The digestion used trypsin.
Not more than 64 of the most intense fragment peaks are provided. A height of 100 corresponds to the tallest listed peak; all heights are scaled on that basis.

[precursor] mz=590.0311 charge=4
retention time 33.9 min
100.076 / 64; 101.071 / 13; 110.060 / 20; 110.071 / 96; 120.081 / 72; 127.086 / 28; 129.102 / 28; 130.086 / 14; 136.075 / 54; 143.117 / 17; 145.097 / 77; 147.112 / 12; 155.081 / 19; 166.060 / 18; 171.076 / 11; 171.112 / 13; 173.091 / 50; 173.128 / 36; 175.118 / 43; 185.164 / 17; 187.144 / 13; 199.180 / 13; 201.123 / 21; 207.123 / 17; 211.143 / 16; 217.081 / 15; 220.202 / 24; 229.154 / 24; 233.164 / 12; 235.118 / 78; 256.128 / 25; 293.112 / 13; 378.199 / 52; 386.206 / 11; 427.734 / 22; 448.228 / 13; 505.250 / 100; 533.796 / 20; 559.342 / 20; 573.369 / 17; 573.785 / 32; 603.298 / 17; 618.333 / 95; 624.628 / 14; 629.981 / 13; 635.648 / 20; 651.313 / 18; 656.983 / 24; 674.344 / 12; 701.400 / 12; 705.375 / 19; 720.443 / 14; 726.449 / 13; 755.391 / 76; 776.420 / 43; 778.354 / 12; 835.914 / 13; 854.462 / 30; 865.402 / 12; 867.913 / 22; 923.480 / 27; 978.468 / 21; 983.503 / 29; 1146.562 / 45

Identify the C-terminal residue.
R, that is, arginine.

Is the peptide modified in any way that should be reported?
Yes, the peptide has oxidation on M10.

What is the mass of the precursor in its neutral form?
2356.095 Da, calculated as (m/z − 1.00728) × 4.

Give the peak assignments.
- 175.118: y1 +R
- 448.228: y3 +SW
- 505.250: y4 +G
- 618.333: y5 +I
- 755.391: y6 +H
- 378.199: y6 2+
- 854.462: y7 +V
- 427.734: y7 2+
- 983.503: y8 +E
- 1146.562: y9 +Y
- 573.785: y9 2+
- 867.913: y15 2+
- 624.628: y16 3+ +H
- 656.983: y17 3+ +P
- 173.091: b2 +AT
- 835.914: y15-CH4SO 2+
- 155.081: b2-H2O
- 256.128: b3-H2O
- 145.097: a2
- 143.117: int IG-CO
- 171.112: int IG
- 173.128: int SI-CO
- 201.123: int SI
- 207.123: int PH-CO
- 217.081: int TD
- 235.118: int PH
- 293.112: int YE
- 110.071: immonium H
- 136.075: immonium Y

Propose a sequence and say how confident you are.
ATTDPHSGPM(ox)SIYEVHIGSWR, 99%